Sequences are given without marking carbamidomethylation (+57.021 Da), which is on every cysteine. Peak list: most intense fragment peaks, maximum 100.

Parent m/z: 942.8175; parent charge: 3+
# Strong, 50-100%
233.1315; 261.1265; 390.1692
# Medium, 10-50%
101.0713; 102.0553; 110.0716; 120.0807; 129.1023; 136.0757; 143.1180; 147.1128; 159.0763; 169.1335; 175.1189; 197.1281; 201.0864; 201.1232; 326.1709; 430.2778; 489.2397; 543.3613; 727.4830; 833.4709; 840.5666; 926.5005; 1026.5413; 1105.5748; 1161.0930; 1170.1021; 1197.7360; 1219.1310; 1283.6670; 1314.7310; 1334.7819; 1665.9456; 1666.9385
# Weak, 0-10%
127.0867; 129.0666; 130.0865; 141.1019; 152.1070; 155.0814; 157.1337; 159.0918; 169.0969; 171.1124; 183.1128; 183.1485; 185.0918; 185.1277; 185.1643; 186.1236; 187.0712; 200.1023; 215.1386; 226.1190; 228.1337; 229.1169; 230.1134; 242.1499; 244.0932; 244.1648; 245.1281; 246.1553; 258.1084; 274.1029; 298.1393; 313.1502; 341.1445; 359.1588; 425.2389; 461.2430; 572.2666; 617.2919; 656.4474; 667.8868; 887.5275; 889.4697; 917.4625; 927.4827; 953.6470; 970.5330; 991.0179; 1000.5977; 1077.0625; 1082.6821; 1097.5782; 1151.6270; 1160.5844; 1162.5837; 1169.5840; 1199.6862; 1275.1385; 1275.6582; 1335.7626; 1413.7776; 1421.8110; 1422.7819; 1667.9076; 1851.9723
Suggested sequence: M(ox)IEVQGTAEGEPFSHDELLALLALAR
Assignment confidence: secure, 99%
Mods: oxidation on M1 | Calculated monoisotopic mass: 2825.4269 Da | Share of listed intensity explained: 69% | Bond coverage: 21 of 25 | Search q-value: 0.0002 | Observed mass: 2825.431 Da
Fragment assignments:
  175.1189 y1
  246.1553 y2
  430.2778 y4
  543.3613 y5
  656.4474 y6
  727.4830 y7
  840.5666 y8
  953.6470 y9
  1082.6821 y10
  1197.7360 y11
  1334.7819 y12
  667.8868 y12++
  1421.8110 y13
  1665.9456 y15
  833.4709 y15++
  1851.9723 y17
  926.5005 y17++
  991.0179 y18++
  1026.5413 y19++
  1077.0625 y20++
  1105.5748 y21++
  1219.1310 y23++
  1283.6670 y24++
  261.1265 b2
  390.1692 b3
  489.2397 b4
  617.2919 b5
  889.4697 y16-NH3++
  1160.5844 y22-H2O++
  1161.0930 y22-NH3++
  1275.1385 y24-NH3++
  197.1281 b2-CH4SO
  326.1709 b3-CH4SO
  425.2389 b4-CH4SO
  233.1315 a2
  461.2430 a4
  157.1337 internal LA-CO
  159.0763 internal GT
  185.1277 internal LA
  187.0712 internal EG
  201.0864 internal AE
  201.1232 internal EV-CO
  228.1337 internal VQ
  229.1169 internal EV
  230.1134 internal GTA
  245.1281 internal PF
  258.1084 internal AEG
  359.1588 internal GTAE
  101.0713 imm. Q
  102.0553 imm. E
  110.0716 imm. H
  120.0807 imm. F
  1666.9385 y15 iso1

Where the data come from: Peptides were generated by digestion with trypsin. Measured on Q Exactive HF (HCD).